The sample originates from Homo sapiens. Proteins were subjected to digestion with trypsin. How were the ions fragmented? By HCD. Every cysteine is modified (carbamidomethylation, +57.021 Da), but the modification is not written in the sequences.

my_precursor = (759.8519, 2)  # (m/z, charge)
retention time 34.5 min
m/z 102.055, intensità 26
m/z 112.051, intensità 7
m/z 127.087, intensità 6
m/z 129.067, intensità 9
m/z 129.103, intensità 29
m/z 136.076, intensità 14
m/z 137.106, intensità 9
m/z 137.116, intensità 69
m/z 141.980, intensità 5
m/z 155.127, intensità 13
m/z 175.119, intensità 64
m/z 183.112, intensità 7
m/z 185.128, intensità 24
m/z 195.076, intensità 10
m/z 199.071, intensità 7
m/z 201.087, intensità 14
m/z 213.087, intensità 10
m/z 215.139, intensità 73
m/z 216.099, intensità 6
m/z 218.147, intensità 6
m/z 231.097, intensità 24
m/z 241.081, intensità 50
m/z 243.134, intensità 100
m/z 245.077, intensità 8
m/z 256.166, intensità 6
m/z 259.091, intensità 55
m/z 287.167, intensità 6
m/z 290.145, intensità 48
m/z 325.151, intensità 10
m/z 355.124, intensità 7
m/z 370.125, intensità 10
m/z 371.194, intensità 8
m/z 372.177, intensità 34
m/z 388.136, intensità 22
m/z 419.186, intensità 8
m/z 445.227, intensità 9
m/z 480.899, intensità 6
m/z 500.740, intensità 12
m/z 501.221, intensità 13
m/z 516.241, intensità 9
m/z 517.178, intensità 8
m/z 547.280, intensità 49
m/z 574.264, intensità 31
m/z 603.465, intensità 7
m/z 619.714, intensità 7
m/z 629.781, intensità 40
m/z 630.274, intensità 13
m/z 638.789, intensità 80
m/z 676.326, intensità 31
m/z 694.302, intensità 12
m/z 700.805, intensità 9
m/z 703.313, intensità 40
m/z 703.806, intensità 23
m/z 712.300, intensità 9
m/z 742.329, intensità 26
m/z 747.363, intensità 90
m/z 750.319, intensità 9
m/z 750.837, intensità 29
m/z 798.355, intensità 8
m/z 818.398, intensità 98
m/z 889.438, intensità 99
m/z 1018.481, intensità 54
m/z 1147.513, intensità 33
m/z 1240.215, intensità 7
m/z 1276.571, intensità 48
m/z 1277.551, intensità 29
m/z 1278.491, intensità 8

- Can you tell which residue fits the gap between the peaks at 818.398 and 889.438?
  They sit 71.040 apart, and that matches alanine (A) (residue mass 71.037).

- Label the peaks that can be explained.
  175.119 -> y1 +R, 290.145 -> y2 +D, 419.186 -> y3 +E, 547.280 -> y4 +K, 676.326 -> y5 +E, 747.363 -> y6 +A, 818.398 -> y7 +A, 889.438 -> y8 +A, 445.227 -> y8++, 1018.481 -> y9 +E, 1147.513 -> y10 +E, 574.264 -> y10++, 1276.571 -> y11 +E, 638.789 -> y11++, 703.313 -> y12++ +E, 243.134 -> b2 +LE, 372.177 -> b3 +E, 501.221 -> b4 +E, 630.274 -> b5 +E, 500.740 -> y9-H2O++, 629.781 -> y11-H2O++, 694.302 -> y12-H2O++, 215.139 -> a2, 750.837 -> prec-H2O++, 201.087 -> int(EA), 231.097 -> int(EE-CO), 241.081 -> int(EE-H2O), 245.077 -> int(ED), 259.091 -> int(EE), 370.125 -> int(EEE-H2O), 388.136 -> int(EEE), 517.178 -> int(EEEE), 102.055 -> immonium E

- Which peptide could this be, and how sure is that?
  - LEEEEAAAEKEDR (99%)

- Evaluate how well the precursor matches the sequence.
  Using the theoretical m/z of 759.8495, one obtains an error of +3.1 ppm.